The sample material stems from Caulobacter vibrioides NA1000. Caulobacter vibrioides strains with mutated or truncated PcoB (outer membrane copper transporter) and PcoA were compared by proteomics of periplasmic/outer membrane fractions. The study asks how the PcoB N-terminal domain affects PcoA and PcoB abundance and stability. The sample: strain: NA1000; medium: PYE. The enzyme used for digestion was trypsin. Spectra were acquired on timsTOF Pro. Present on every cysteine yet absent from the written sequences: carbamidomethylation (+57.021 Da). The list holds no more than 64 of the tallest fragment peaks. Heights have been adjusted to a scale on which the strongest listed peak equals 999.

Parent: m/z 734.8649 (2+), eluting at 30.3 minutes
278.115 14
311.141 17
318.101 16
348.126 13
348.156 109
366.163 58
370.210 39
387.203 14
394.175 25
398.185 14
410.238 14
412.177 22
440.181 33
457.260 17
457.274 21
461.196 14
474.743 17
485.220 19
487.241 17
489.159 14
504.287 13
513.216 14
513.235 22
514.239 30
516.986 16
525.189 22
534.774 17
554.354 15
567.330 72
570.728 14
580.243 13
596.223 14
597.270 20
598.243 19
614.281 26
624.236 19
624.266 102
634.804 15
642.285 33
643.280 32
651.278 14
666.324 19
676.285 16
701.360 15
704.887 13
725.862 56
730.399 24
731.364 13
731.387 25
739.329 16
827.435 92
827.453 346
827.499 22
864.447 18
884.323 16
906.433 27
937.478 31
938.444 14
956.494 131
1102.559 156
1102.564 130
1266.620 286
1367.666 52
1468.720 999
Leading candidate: TTYFEPYHAALR - secure, 99%
PTMs: none
Molecular formula: C69H97N17O19
Error: +0.4 ppm
Explained intensity: 66%
Backbone bonds with an ion: 7 of 11
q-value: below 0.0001
Protein's organism: Caulobacter vibrioides
Observed mass: 1467.715 Da
Fragment annotation: 567.33 is y5 | 730.40 is y6 | 827.45 is y7 | 956.49 is y8 | 1266.62 is y10 | 1367.67 is y11 | 366.16 is b3 | 513.24 is b4 | 642.29 is b5 | 739.33 is b6 | 348.16 is b3-H2O | 624.27 is b5-H2O | 614.28 is a5 | 725.86 is parent-H2O^2+ | 1468.72 is parent | 440.18 is int. YFE